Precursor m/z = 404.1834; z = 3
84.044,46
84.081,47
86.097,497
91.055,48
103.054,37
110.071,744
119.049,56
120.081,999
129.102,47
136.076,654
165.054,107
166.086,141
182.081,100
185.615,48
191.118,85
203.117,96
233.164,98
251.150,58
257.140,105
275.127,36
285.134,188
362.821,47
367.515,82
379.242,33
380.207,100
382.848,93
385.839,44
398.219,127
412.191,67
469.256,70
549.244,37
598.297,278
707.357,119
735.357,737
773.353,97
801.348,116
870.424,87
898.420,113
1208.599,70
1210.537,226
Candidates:
* HFIAEHYM(ox)F 99%
Elemental formula: C58H75N13O14S
Calculated monoisotopic mass: 1209.5277 Da
Explained intensity: 79%
From protein: Sphingolipid delta(4)-desaturase DES1 (DEGS1, O15121)
Location: 228-236
Interpreted peaks:
84.044,46 <immonium E-18>
84.081,47 <?>
86.097,497 <immonium L/I>
91.055,48 <?>
103.054,37 <?>
110.071,744 <immonium H>
119.049,56 <?>
120.081,999 <immonium F>
129.102,47 <?>
136.076,654 <immonium Y>
165.054,107 <?>
166.086,141 <y1>
182.081,100 <?>
185.615,48 <?>
191.118,85 <?>
203.117,96 <?>
233.164,98 <?>
251.150,58 <?>
257.140,105 <a2>
275.127,36 <?>
285.134,188 <b2>
362.821,47 <?>
367.515,82 <?>
379.242,33 <?>
380.207,100 <b3-18>
382.848,93 <parent-64^3+>
385.839,44 <?>
398.219,127 <b3>
412.191,67 <?>
469.256,70 <b4>
549.244,37 <y4-64>
598.297,278 <b5>
707.357,119 <a6>
735.357,737 <b6>
773.353,97 <?>
801.348,116 <?>
870.424,87 <a7>
898.420,113 <b7>
1208.599,70 <?>
1210.537,226 <parent>

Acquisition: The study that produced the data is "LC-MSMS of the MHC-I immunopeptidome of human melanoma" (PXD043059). The sample derives from Homo sapiens. Sample conditions: extract: MHC class I immunoprecipitated peptides. There was no protease digestion in this experiment. Instrument: orbitrap.